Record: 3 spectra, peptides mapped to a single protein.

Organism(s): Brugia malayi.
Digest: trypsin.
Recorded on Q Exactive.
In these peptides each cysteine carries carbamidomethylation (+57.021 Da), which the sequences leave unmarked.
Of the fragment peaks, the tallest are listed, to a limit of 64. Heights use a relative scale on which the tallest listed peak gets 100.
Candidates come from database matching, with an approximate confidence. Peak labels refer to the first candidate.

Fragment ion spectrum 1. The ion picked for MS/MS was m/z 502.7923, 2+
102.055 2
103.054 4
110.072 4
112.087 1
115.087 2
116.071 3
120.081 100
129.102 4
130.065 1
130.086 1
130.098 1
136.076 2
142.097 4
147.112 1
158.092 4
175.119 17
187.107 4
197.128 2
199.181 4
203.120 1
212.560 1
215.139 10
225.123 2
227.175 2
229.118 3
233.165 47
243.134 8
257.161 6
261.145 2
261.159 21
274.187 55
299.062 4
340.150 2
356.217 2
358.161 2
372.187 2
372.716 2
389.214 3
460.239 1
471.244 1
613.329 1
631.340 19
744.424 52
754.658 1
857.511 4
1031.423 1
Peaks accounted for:
175.119	y1
274.187	y2
389.214	y3
631.340	y5
744.424	y6
372.716	y6++
857.511	y7
261.159	b2
158.092	y1-NH3
257.161	y2-NH3
372.187	y3-NH3
613.329	y5-H2O
233.165	a2
199.181	int. LL-CO
215.139	int. LE-CO
225.123	int. LE-H2O
227.175	int. LL
229.118	int. LD
243.134	int. LE
340.150	int. ELD-H2O
356.217	int. LLE
358.161	int. ELD
471.244	int. LELD
102.055	imm. E
112.087	imm. R-NH3
120.081	imm. F
Hits:
- FLLELDVR (99%)

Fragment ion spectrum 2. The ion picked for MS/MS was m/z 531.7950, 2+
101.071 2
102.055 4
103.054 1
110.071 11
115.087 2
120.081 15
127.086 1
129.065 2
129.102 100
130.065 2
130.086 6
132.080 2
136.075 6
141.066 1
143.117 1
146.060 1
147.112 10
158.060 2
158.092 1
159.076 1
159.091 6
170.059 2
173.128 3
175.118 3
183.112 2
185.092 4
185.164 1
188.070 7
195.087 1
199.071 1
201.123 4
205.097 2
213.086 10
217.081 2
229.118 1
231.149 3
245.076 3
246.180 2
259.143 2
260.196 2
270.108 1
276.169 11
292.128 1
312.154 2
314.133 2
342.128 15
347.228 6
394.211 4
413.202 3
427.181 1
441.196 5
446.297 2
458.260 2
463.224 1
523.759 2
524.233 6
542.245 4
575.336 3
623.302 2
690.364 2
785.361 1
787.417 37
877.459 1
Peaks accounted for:
147.112	y1
246.180	y2
347.228	y3
446.297	y4
575.336	y5
690.364	y6
787.417	y7
394.211	y7++
458.260	y8++
276.169	b2
129.102	y1-H2O
130.086	y1-NH3
259.143	b2-NH3
342.128	int. PDE
441.196	int. PDEV
542.245	int. PDEVT
102.055	imm. E
120.081	imm. F
Hits:
- FKPDEVTVK (99%)

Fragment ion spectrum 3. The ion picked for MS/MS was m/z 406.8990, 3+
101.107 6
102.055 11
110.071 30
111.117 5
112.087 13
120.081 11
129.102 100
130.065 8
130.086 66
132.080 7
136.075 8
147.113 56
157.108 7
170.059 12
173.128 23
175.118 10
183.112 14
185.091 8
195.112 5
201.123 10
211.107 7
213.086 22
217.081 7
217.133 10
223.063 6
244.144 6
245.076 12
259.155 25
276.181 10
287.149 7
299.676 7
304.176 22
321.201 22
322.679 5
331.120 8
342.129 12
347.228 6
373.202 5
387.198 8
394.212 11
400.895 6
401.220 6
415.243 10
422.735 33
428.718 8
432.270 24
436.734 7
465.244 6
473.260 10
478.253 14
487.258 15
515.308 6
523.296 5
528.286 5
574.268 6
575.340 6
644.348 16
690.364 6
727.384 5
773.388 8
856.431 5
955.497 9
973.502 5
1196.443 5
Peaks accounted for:
147.113	y1
347.228	y3
575.340	y5
690.364	y6
394.212	y7++
304.176	b2
432.270	b3
644.348	b5
322.679	b5++
773.388	b6
387.198	b6++
436.734	b7++
973.502	b8
487.258	b8++
129.102	y1-H2O
130.086	y1-NH3
287.149	b2-NH3
415.243	b3-NH3
955.497	b8-H2O
478.253	b8-H2O++
276.181	a2
400.895	precursor-H2O+++
401.220	precursor-NH3+++
342.129	int. PDE
101.107	imm. K
102.055	imm. E
112.087	imm. R-NH3
120.081	imm. F
Hits:
- RFKPDEVTVK (99%)

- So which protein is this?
  Bm8701 (Bm8701, A0A0H5S1Y9).

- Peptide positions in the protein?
  FLLELDVR (99-106), RFKPDEVTVK (107-116), FKPDEVTVK (108-116).

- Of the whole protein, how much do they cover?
  18 of 188 amino acid residues (10%).